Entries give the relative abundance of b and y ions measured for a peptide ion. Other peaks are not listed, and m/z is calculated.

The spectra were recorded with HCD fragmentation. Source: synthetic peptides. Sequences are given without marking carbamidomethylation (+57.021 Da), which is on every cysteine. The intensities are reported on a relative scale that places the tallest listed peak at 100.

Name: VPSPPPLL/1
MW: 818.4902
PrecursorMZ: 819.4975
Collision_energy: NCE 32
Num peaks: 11
197.13 4 b2
245.19 1 y2
284.16 2 b3
342.24 10 y3
381.21 6 b4
439.29 64 y4
478.27 4 b5
536.34 100 y5
623.38 9 y6
688.40 2 b7
720.43 4 y7

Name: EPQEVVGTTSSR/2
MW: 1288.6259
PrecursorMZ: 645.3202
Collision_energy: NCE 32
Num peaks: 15
175.12 5 y1
227.10 1 b2
262.15 2 y2
349.18 5 y3
355.16 5 b3
450.23 10 y4
484.20 3 b4
551.28 11 y5
580.80 5 y11++
583.27 2 b5
608.30 94 y6
707.37 100 y7
806.44 37 y8
935.48 20 y9
1063.54 9 y10

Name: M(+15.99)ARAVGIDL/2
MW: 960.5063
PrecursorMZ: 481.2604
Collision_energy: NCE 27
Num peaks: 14
132.10 36 y1
247.13 91 y2
301.66 5 b6++
358.20 4 b7++
360.21 1 y3
375.18 2 b3
415.71 29 b8++
417.23 1 y4
446.22 4 b4
545.29 28 b5
602.31 48 b6
715.39 100 b7
743.44 2 y7
830.42 64 b8

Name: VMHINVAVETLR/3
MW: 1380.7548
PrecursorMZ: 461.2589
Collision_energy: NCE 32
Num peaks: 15
175.12 30 y1
288.20 10 y2
298.15 9 b5++
309.18 4 y5++
347.69 4 b6++
368.18 25 b3
389.25 36 y3
481.26 12 b4
518.29 86 y4
595.30 55 b5
617.36 100 y5
688.40 22 y6
694.37 51 b6
765.41 19 b7
901.51 2 y8

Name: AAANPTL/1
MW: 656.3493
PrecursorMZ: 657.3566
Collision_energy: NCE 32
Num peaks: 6
143.08 14 b2
214.12 12 b3
233.15 11 y2
328.16 18 b4
330.20 100 y3
444.25 7 y4

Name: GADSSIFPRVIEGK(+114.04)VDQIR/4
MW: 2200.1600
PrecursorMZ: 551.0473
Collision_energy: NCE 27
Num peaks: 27
129.07 38 b2
175.12 4 y1
244.09 17 b3
288.20 3 y2
331.12 5 b4
416.26 8 y3
418.16 2 b5
436.75 5 y6++
465.26 8 y7++
508.63 8 y12+++
529.78 3 y8++
531.29 26 y4
557.65 18 y13+++
586.33 3 y9++
595.34 10 y14+++
624.35 19 y15+++
630.36 30 y5
653.37 18 y16+++
691.71 24 y17+++
713.91 3 y11++
762.44 91 y12++
835.97 100 y13++
872.49 2 y6
892.51 25 y14++
929.52 7 y7
936.03 24 y15++
1058.56 4 y8